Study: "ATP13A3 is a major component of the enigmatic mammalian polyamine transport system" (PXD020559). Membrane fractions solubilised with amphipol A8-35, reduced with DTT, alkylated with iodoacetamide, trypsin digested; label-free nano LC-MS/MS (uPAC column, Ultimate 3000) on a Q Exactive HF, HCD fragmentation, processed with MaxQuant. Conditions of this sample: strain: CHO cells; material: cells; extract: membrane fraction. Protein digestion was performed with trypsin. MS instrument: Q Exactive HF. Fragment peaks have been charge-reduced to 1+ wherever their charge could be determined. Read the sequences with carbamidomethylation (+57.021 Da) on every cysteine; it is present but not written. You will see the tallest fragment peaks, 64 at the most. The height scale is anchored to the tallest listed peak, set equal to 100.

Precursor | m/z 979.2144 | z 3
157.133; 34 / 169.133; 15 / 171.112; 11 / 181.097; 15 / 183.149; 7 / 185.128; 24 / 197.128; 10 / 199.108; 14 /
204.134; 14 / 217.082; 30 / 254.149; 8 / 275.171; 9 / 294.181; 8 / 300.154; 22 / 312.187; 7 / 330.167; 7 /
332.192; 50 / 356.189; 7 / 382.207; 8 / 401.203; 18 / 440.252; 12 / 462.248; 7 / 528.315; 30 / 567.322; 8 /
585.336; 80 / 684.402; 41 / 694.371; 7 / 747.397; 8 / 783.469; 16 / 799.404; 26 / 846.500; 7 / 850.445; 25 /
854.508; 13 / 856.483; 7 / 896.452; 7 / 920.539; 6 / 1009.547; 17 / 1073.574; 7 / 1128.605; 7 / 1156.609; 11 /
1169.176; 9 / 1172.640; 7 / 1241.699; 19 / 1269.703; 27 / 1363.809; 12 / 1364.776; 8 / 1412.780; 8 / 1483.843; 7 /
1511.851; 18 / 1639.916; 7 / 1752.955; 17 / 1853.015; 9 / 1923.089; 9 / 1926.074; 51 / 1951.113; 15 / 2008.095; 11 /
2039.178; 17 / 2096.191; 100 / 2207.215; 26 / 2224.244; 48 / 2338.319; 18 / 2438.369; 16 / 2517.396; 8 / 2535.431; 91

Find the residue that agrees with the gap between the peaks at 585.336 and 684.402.
Gap: 99.066 | Match: valine (V) | Residue mass: 99.068

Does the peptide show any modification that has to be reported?
No, nothing to report.

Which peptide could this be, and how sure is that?
ALDTPTLQGLSFTARPGELLAVVGPVGAGK (prob. 0.99)

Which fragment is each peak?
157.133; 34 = a2 / 169.133; 15 = int. PV-CO / 171.112; 11 = int. GL / 181.097; 15 = int. TP-H2O / 183.149; 7 = ? / 185.128; 24 = b2 / 197.128; 10 = int. PV / 199.108; 14 = int. TP /
204.134; 14 = y2 / 217.082; 30 = int. DT / 254.149; 8 = int. VGP / 275.171; 9 = y3 / 294.181; 8 = ? / 300.154; 22 = b3 / 312.187; 7 = ? / 330.167; 7 = int. LDT /
332.192; 50 = y4 / 356.189; 7 = ? / 382.207; 8 = int. PVGAG / 401.203; 18 = b4 / 440.252; 12 = int. PTLQ / 462.248; 7 = ? / 528.315; 30 = y6 / 567.322; 8 = ? /
585.336; 80 = y7 / 684.402; 41 = y8 / 694.371; 7 = b7-H2O / 747.397; 8 = ? / 783.469; 16 = y9 / 799.404; 26 = ? / 846.500; 7 = y18++ / 850.445; 25 = ? /
854.508; 13 = y10 / 856.483; 7 = ? / 896.452; 7 = ? / 920.539; 6 = ? / 1009.547; 17 = ? / 1073.574; 7 = ? / 1128.605; 7 = ? / 1156.609; 11 = ? /
1169.176; 9 = y24++ / 1172.640; 7 = ? / 1241.699; 19 = ? / 1269.703; 27 = ? / 1363.809; 12 = y15 / 1364.776; 8 = ? / 1412.780; 8 = ? / 1483.843; 7 = ? /
1511.851; 18 = ? / 1639.916; 7 = ? / 1752.955; 17 = ? / 1853.015; 9 = ? / 1923.089; 9 = ? / 1926.074; 51 = y20 / 1951.113; 15 = ? / 2008.095; 11 = ? /
2039.178; 17 = y21 / 2096.191; 100 = y22 / 2207.215; 26 = y23-NH3 / 2224.244; 48 = y23 / 2338.319; 18 = ? / 2438.369; 16 = y25 / 2517.396; 8 = y26-H2O / 2535.431; 91 = y26